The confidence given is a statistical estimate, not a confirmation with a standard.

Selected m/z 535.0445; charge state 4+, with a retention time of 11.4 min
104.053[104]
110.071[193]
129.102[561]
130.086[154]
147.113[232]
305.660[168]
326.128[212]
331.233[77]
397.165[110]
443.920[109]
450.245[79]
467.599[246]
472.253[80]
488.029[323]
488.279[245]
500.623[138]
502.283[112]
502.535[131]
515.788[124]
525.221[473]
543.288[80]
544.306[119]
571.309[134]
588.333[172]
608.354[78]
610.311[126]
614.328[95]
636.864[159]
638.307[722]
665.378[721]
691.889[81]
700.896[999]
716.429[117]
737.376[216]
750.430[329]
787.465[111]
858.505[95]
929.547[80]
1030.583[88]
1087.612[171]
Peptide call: MGHAGAIVAGGKGTAAAKQEALK (confident)
Theoretical neutral mass: 2136.1474 Da | Precursor mass error: +0.7 ppm | Cleavages seen: 19 of 22 | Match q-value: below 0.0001 | Source protein: Succinate--CoA ligase [ADP-forming] subunit alpha (sucD, B2UMH4) | Protein positions: 247-269 | Organism: Akkermansia muciniphila
Fragment assignments: {"imm M": 104.053, "imm H": 110.071, "y1-18": 129.102, "y1-17": 130.086, "y1": 147.113, "b3": 326.128, "y3": 331.233, "b4": 397.165, "y14^3": 443.920, "y15^3": 467.599, "y21^4": 488.029, "y21^4+i": 488.279, "y16^3": 500.623, "y22^4": 502.283, "y22^4+i": 502.535, "b6": 525.221, "y11^2": 544.306, "y5-17": 571.309, "y5": 588.333, "y12^2": 608.354, "a7": 610.311, "y13^2": 636.864, "b7": 638.307, "y14^2": 665.378, "y15-18^2": 691.889, "y15^2": 700.896, "y6": 716.429, "b8": 737.376, "y16^2": 750.430, "y7": 787.465, "y8": 858.505, "y9": 929.547, "y10": 1030.583, "y11": 1087.612}

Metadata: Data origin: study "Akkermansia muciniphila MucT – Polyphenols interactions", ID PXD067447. Sample from Akkermansia muciniphila ATCC BAA-835. The sample: strain: MucT (ATCC BAA-835); material: cells; medium: basal medium; treatment: vehicle control; time: 21 h. Enzymatic digestion was performed using trypsin. The peptide ions were fragmented by HCD; the mass spectrometer was Orbitrap Exploris 480.